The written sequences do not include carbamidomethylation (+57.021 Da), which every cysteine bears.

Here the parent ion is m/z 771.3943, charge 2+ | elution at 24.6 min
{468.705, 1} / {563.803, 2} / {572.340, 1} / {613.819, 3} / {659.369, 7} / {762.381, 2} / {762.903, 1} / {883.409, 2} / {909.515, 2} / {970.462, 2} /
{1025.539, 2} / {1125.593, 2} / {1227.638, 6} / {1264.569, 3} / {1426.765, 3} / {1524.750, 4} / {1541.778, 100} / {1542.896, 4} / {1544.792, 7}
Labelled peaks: [(572.340, "y6"), (659.369, "y7"), (909.515, "y9"), (1125.593, "y11"), (613.819, "y12^2"), (1426.765, "y14"), (883.409, "b8"), (970.462, "b9"), (1264.569, "b13-H2O"), (762.381, "p-H2O^2"), (1541.778, "p")]
Possible identities: {"DSITTDHISPAGSIK": 0.90}
PTMs: none
Error: +0.5 ppm
Backbone bonds with an ion: 6 of 14
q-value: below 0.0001
From protein: Aconitate hydratase (acnA, A0A0H3CE29)
Location: 672-686
Residues the ladder does not order: S2-I3, T5-D6, H7-I8, P10-K15

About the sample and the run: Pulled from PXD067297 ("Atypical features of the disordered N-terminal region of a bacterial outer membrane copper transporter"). The sample derives from Caulobacter vibrioides NA1000. Proteins were cut into peptides with trypsin. Instrument = timsTOF Pro.